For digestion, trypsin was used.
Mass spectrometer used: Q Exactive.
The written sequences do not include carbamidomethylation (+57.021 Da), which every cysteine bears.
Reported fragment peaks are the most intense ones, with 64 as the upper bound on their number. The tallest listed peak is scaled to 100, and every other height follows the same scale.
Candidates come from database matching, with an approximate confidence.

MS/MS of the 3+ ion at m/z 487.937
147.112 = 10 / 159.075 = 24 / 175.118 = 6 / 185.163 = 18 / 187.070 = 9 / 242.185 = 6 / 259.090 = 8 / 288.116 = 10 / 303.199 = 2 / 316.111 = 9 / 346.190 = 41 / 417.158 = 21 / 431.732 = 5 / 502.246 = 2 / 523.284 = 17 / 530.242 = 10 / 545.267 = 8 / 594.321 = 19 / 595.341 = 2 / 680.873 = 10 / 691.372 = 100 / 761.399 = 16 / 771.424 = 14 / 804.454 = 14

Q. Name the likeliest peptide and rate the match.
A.
1. TGEEIKIPAGYGVK (very high, 99%)

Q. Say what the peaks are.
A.
* 147.112 = y1
* 159.075 = b2
* 187.070 = int. GE
* 242.185 = int. IK
* 259.090 = int. EE
* 288.116 = b3
* 303.199 = y3
* 316.111 = int. GEE
* 346.190 = y7^2
* 417.158 = b4
* 502.246 = a5
* 523.284 = y5
* 530.242 = b5
* 545.267 = int. PAGYGV
* 594.321 = y6
* 680.873 = y13^2
* 691.372 = y7
* 771.424 = b7
* 804.454 = y8

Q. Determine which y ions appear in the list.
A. y1, y3, y5, y6, y7, y8 and y13.